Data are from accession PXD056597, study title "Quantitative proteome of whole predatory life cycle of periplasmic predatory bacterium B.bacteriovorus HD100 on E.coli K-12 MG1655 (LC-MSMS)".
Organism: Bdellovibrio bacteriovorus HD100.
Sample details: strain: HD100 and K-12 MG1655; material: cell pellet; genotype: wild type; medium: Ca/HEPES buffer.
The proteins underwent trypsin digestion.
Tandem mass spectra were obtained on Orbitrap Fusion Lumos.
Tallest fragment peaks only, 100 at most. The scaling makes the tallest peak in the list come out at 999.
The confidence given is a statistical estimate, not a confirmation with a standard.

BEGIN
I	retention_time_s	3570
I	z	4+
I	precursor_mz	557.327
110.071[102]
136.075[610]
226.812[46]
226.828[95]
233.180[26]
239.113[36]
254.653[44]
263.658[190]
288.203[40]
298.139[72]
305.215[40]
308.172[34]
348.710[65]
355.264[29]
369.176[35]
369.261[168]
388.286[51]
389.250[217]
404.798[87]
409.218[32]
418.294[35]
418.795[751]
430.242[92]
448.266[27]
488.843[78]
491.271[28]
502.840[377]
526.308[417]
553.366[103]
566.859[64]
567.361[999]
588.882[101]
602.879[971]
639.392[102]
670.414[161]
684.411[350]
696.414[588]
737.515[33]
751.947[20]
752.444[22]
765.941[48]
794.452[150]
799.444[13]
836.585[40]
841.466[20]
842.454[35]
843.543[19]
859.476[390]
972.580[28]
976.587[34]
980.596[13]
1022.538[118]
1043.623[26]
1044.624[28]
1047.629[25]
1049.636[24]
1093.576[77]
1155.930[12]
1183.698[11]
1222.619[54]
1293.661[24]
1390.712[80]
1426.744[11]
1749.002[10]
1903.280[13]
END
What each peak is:
mz,ion
110.071,imm H
136.075,imm Y
239.113,internal HT
254.653,y4-H2O^2
263.658,y4^2
288.203,y2
298.139,internal PAE
305.215,whole tag
308.172,internal GIH
348.710,y6^2
369.176,internal PAEA
369.261,b1^2
389.250,y3
409.218,internal GIHT
418.795,b2^2
430.242,y7^2
502.840,b4^2
526.308,y4
567.361,b5^2
602.879,b6^2
639.392,y5
684.411,b7^2
696.414,y6
737.515,b1
765.941,b8^2
794.452,b9^2
836.585,b2
841.466,y7-H2O
842.454,y7-NH3
859.476,y7
1022.538,y8
1093.576,y9
1222.619,y10
1293.661,y11
1390.712,y12
Call: [TMTpro]-K[TMTpro]VPAEAYYGIHTLR
Conf.: near certain, 99%
Modifications: a TMTpro tag on the N-terminus and a TMTpro tag on K1
Calculated mass: 2225.2818 Da
Share of listed intensity explained: 86%
From protein: Aspartate ammonia-lyase (aspA, Q6MJC4)
Position in protein: 19-32
Taxon: Bdellovibrio bacteriovorus
Measured neutral mass: 2225.279 Da
Order not fixed by the main ion series: L13-R14